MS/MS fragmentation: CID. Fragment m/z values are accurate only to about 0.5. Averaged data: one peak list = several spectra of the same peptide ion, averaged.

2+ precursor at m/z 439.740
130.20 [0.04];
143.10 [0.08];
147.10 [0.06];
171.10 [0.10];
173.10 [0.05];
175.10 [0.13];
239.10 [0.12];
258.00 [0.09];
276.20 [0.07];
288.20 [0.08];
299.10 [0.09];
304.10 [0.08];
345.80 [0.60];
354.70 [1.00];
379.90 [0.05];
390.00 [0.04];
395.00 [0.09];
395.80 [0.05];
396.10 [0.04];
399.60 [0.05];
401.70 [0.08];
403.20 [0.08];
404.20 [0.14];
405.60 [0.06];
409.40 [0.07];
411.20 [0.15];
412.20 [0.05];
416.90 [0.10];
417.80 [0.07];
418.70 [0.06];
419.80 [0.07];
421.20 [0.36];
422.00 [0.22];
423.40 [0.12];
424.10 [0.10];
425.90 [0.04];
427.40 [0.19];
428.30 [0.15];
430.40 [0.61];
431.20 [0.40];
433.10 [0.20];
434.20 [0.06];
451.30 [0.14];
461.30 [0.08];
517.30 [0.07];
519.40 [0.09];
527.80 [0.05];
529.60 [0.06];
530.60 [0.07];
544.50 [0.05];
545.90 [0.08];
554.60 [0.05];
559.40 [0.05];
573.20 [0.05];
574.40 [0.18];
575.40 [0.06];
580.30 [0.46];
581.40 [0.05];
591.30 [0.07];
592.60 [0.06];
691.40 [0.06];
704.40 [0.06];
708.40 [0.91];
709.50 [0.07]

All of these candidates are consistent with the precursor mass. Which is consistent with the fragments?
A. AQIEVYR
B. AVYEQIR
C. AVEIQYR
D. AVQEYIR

Answer D: AVQEYIR. Matched ions (b and y): 3 for A, 8 for B, 6 for C and 12 for D.

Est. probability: 99%
Peak annotations: [(175.10, "y1"), (288.20, "y2"), (451.30, "y3"), (580.30, "y4"), (708.40, "y5"), (354.70, "y5(2+)"), (404.20, "y6(2+)"), (171.10, "b2"), (299.10, "b3"), (591.30, "b5"), (704.40, "b6"), (691.40, "y5-NH3"), (345.80, "y5-H2O(2+)"), (411.20, "b4-NH3"), (573.20, "b5-H2O"), (143.10, "a2"), (430.40, "precursor-H2O(2+)"), (412.20, "b4-NH3 13C"), (581.40, "y4 13C"), (709.50, "y5 13C")]